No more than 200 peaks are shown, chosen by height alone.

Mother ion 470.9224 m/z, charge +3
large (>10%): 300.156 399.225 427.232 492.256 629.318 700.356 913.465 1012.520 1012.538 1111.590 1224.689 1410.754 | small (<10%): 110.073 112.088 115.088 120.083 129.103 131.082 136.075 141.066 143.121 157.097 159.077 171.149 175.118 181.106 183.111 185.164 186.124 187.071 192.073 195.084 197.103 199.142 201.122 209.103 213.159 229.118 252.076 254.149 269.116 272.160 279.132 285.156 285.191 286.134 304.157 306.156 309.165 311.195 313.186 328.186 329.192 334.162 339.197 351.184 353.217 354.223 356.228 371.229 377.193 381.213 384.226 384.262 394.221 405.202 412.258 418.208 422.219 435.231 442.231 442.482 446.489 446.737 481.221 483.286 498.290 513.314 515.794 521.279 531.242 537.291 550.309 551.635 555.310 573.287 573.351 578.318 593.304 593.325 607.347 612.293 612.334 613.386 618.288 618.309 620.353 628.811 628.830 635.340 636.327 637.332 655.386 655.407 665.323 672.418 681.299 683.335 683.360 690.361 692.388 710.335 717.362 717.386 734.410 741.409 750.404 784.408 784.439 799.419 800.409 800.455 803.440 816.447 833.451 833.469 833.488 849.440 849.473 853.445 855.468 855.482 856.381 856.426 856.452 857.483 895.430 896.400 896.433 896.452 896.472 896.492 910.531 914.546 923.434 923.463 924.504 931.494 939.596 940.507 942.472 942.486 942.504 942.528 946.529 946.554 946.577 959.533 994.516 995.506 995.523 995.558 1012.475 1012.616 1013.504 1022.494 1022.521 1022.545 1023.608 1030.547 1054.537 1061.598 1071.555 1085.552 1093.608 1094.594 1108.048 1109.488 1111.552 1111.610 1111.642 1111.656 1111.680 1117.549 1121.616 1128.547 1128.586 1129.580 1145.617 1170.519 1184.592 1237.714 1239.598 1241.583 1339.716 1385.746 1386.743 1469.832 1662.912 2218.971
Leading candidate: ADIVVGGVAHGRPY
Chance of being right: 99%
Could also be: none found
Mass error: +2.7 ppm
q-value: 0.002
Taxon: Homo sapiens
What each peak is:
imm. H: 110.073
imm. R-NH3: 112.088
int VG-CO: 129.103
imm. Y: 136.075
int VG: 157.097
a2: 159.077
int IV-CO: 185.164
b2: 187.071
int DI-CO: 201.122
int AH: 209.103
int IV: 213.159
int DI: 229.118
a3: 272.160
y2: 279.132
int GGVA: 285.156
b3: 300.156
int VVGG: 313.186
int DIV: 328.186
int DIV isotope: 329.192
a4: 371.229
b4-H2O: 381.213
b4: 399.225
y3-NH3: 418.208
y3: 435.231
y4: 492.256
b5: 498.290
b6: 555.310
y5-NH3: 612.293
b7: 612.334
y5: 629.318
y6-NH3: 683.335
y6: 700.356
y7: 799.419
y8: 856.452
y9-NH3: 896.452
y9: 913.465
y10-NH3: 995.506
y10: 1012.538
y11-NH3: 1094.594
y11: 1111.590
y12: 1224.689
y13: 1339.716
prec: 1410.754

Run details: Organism: Homo sapiens. Sample conditions: run type: fraction series; strain: IHW09090; material: HLA-homozygous B lymphoblastoid cells; medium: RPMI with 15% fetal bovine serum and sodium pyruvate; extract: HLA-DQ-bound peptides (SPVL3 antibody affinity eluate); fraction: RP-HPLC fraction 19. No enzymatic digestion preceded the measurement of these peptides. Data acquired on TripleTOF 5600.